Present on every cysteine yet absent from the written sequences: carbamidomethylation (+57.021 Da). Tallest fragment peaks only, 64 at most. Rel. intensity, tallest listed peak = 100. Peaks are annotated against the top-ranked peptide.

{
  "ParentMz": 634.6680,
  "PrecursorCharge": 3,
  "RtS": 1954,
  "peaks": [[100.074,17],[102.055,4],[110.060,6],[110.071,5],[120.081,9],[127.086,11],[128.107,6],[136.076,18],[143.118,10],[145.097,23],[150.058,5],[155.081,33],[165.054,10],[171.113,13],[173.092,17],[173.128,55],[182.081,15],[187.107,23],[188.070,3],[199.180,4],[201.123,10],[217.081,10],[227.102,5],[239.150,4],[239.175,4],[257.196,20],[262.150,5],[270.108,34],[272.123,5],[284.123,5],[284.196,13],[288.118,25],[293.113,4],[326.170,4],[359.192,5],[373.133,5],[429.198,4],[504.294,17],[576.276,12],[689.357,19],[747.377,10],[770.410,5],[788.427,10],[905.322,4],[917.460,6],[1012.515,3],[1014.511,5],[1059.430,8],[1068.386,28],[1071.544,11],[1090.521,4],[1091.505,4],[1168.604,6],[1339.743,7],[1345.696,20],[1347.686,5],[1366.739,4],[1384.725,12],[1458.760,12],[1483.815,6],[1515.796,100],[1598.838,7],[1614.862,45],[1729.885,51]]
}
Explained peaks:
150.058 y1
504.294 y4
747.377 y6
1090.521 y9
1345.696 y11
1458.760 y12
1515.796 y13
1614.862 y14
1729.885 y15
173.092 b2
288.118 b3
155.081 b2-H2O
270.108 b3-H2O
145.097 a2
143.118 internal GI-CO
171.113 internal GI
217.081 internal TD
272.123 internal DVG
Putative peptide: ATDVGIVRTQNQDRVVM, 99%
Mods: none; Theoretical neutral mass: 1900.9789 Da; Precursor error: +1.7 ppm; Explained intensity: 50%; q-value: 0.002; Protein match: Putative 2C-like protein phosphatase (PA4673.14, C6JW52); Taxon: Pseudomonas aeruginosa; Observed mass: 1900.982 Da; Cleavage: one end was not made by the enzyme; Residues whose order the peaks leave open: A1-T2, V7-R8, T9-N11, Q12-D13, R14-V16

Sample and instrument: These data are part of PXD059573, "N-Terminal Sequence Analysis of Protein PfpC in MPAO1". The sample was taken from Pseudomonas aeruginosa PAO1. Protein cleavage by chymotrypsin. Acquisition was done on Q Exactive HF.